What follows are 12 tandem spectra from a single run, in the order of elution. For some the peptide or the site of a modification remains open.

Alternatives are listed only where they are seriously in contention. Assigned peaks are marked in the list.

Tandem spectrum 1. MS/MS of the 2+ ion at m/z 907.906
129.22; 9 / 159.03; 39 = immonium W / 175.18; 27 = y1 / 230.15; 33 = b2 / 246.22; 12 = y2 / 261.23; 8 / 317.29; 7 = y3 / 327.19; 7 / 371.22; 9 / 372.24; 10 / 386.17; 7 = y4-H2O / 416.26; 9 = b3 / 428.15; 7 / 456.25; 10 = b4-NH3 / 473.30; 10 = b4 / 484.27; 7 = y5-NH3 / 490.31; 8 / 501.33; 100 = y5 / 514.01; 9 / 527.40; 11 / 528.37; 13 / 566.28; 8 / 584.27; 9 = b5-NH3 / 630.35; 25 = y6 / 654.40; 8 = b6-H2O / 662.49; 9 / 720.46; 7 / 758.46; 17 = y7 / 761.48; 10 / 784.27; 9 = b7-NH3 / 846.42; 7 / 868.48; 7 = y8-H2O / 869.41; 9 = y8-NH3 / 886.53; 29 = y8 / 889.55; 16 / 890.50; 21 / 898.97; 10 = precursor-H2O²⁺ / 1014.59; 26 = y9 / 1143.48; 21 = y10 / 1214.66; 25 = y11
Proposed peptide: NN(+0.98)WGQAEQQQEPSAAR 65% / N(+0.98)NWGQAEQQQEPSAAR 35%
Localization is not certain.

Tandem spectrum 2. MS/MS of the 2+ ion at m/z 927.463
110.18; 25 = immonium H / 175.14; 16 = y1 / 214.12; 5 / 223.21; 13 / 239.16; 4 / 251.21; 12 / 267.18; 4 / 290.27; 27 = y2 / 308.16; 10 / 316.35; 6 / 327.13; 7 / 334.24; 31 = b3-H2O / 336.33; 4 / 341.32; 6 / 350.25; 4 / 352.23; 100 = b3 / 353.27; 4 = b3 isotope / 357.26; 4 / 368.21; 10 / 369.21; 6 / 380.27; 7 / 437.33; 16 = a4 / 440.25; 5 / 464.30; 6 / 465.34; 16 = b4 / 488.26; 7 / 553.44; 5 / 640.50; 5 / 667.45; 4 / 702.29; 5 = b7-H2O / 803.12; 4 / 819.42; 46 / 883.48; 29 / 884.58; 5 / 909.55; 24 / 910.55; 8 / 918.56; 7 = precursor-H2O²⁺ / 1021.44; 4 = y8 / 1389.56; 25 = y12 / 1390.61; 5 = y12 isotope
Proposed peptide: ITHIPTGIVTQC(+57.02)QN(+0.98)DR 60% / ITHIPTGIVTQC(+57.02)Q(+0.98)NDR 15% / ITHIPTGIVTQ(+0.98)C(+57.02)QNDR 15%
Localization is not certain.

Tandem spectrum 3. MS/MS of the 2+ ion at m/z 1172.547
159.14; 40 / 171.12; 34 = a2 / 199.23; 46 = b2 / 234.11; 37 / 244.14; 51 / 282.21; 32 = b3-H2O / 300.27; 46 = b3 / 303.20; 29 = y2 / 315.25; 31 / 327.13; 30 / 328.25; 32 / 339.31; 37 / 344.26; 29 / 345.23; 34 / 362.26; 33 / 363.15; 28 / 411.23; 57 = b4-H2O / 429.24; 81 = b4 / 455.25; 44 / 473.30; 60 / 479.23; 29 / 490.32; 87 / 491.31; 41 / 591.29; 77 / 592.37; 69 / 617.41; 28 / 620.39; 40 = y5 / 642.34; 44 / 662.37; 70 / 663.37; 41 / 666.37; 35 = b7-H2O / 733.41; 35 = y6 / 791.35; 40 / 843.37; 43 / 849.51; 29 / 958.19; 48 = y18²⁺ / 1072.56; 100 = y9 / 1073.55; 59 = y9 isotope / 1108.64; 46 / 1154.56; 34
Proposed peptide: TPTEPSAGGEVMNPNQLTSEQR at M+1 85%
Molecular formula: C95H155N29O38S
Explained intensity: 35%
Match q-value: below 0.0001

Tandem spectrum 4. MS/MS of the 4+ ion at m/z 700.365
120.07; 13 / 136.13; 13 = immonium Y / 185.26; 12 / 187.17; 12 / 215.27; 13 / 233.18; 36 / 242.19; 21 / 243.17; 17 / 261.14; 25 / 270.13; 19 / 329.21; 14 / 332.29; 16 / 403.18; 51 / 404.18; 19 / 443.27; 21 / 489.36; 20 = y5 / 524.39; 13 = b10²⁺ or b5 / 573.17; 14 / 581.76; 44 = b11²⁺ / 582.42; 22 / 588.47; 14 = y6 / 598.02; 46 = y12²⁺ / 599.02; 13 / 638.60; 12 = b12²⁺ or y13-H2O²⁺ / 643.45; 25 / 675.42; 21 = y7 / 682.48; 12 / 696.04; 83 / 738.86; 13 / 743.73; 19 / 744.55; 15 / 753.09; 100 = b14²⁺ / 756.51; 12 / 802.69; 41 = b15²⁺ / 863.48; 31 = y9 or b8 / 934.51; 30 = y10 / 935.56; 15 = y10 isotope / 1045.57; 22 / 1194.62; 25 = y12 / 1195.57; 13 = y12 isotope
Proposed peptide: ALTTHTHTIADLDNVPYASTSVTGLAK at M+1 90%
Molecular formula: C122H197N33O42
Explained intensity: 45%
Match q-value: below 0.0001

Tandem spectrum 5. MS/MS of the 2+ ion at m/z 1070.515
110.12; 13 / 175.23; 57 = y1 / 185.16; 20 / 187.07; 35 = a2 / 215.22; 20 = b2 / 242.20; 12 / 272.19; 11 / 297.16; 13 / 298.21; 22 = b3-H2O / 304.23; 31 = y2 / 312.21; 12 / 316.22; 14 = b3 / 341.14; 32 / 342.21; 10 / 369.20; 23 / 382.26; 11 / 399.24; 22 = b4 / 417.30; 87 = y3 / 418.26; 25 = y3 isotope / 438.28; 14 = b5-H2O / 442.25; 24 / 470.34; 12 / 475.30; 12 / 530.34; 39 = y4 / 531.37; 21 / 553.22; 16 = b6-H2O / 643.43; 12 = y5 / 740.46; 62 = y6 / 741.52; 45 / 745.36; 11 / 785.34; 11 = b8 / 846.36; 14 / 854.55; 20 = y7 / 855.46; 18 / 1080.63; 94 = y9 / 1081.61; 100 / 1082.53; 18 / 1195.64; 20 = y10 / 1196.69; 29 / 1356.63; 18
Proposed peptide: DVTT(-18.01)GDTLC(+57.02)DPENPIILER 75% / DVT(-18.01)TGDTLC(+57.02)DPENPIILER 5% / DVTTGD(-18.01)TLC(+57.02)DPENPIILER 5%
Localization is not certain.

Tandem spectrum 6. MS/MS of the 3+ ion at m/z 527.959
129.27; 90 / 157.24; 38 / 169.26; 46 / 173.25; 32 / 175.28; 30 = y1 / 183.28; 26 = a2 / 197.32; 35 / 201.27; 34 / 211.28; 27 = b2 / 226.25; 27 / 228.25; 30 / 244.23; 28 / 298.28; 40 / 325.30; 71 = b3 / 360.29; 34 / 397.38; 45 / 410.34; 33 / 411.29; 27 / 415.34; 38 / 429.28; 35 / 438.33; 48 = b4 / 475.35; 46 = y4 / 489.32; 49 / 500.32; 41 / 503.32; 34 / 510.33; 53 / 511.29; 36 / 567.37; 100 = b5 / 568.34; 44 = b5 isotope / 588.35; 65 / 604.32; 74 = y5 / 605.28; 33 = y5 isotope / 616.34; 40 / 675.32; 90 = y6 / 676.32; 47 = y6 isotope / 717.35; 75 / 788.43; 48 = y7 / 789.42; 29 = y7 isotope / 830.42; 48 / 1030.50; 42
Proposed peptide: (+26.02)-IANLEVQLAEAQTR 90%
Explained intensity: 39%
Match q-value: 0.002

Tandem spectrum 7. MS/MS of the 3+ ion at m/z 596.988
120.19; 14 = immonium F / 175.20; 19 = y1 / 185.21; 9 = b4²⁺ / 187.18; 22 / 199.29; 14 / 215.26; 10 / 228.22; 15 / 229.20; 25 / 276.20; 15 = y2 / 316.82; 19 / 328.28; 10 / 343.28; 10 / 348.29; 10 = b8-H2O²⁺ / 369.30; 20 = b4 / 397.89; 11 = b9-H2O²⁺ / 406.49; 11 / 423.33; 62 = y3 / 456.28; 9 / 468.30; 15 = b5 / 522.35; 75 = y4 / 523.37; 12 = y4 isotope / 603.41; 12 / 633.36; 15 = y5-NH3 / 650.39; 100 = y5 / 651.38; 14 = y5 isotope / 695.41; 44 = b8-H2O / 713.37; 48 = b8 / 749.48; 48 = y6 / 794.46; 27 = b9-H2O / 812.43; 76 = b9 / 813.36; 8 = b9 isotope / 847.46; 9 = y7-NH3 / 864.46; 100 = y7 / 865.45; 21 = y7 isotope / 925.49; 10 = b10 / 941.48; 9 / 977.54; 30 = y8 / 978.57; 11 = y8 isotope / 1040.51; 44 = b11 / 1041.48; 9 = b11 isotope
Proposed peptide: VPN(+0.98)GVSGTVIDVQVFTR 90%
Molecular formula: C79H129N21O26
Explained intensity: 84%
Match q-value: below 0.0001

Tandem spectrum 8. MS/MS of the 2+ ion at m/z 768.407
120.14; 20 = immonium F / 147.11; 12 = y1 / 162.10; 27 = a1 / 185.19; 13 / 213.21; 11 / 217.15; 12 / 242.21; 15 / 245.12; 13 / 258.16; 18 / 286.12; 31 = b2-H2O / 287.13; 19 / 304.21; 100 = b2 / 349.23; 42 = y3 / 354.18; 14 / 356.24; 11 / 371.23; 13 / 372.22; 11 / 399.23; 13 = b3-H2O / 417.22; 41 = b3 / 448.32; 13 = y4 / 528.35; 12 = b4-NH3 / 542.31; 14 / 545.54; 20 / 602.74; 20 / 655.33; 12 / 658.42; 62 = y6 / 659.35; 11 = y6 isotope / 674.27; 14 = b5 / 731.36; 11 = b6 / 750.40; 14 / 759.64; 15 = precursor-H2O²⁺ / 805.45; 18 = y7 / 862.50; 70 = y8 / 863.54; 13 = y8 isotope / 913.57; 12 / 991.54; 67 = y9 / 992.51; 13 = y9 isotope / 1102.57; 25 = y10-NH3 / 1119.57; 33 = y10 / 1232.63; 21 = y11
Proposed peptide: (+42.01)-FNLQEGFPLVTTK 70%

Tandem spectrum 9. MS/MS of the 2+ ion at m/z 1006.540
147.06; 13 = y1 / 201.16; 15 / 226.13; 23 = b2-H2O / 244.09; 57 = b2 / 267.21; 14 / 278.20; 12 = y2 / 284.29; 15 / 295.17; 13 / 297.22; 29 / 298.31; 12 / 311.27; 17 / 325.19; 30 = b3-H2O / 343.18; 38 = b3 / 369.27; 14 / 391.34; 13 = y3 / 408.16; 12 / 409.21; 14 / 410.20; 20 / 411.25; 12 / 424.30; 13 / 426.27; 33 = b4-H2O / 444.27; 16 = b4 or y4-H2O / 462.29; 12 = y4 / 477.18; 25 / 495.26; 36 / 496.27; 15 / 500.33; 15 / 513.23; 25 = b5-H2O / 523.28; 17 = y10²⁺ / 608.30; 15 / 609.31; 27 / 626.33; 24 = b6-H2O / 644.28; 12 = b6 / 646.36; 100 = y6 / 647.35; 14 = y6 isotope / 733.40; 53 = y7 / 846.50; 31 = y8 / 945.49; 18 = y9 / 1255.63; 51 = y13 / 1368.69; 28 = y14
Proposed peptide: ENVTSIIGN(-17.03)GVVLSPSALMK 70%

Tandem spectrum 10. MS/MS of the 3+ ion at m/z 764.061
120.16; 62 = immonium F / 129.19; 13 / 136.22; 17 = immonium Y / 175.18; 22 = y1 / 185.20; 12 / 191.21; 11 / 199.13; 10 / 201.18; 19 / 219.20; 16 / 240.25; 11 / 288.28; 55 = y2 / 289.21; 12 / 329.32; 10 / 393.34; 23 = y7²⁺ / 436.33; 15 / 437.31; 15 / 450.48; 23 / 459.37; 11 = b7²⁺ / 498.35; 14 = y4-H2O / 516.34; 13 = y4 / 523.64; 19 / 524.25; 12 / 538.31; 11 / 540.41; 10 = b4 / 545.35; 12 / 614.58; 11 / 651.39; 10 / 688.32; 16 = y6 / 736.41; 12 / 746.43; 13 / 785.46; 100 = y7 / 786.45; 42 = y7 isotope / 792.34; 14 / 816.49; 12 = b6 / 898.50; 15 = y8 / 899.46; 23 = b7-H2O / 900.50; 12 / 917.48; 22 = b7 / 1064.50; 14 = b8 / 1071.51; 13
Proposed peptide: (+26.02)-IREDYLTFAEQLPGDLDIR 75%

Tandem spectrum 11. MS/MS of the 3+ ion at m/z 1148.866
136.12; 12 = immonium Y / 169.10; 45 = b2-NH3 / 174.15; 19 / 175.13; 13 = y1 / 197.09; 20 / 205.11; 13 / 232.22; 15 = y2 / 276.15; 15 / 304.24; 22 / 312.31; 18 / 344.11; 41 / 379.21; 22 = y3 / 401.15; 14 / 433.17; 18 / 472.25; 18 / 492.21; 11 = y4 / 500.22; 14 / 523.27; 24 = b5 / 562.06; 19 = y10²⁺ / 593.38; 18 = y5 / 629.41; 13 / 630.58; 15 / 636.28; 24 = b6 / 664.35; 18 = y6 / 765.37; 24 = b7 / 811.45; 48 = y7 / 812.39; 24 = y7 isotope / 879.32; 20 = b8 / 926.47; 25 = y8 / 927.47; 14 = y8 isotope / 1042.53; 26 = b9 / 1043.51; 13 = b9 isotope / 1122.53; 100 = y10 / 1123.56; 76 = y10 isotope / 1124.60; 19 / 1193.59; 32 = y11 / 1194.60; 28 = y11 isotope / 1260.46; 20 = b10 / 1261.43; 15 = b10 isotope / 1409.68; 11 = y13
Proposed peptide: GQEHALENYW(+31.99)PVM(+15.99)GVEFSEAPVDFATLFGR 90%
Molecular formula: C156H222N38O49S
Explained intensity: 73%
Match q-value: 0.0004

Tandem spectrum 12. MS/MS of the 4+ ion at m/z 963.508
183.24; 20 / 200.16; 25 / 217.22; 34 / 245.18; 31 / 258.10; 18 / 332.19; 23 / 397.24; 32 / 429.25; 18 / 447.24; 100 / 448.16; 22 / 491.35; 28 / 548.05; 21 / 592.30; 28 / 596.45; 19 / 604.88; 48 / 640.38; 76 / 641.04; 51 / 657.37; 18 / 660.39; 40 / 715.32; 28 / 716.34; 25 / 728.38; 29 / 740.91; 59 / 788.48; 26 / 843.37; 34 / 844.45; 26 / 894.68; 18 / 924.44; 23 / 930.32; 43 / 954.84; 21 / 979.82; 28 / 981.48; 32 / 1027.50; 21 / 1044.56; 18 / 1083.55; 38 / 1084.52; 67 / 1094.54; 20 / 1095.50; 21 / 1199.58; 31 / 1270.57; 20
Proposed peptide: unknown

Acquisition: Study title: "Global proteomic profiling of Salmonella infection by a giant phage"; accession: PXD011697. The sample originates from Salmonella phage SPN3US. The sample: material: cells; medium: M9CA medium with glucose. Enzymatic digestion was performed using trypsin. Recorded on Orbitrap Fusion Lumos. Expect fragment mass errors of up to 0.5 m/z.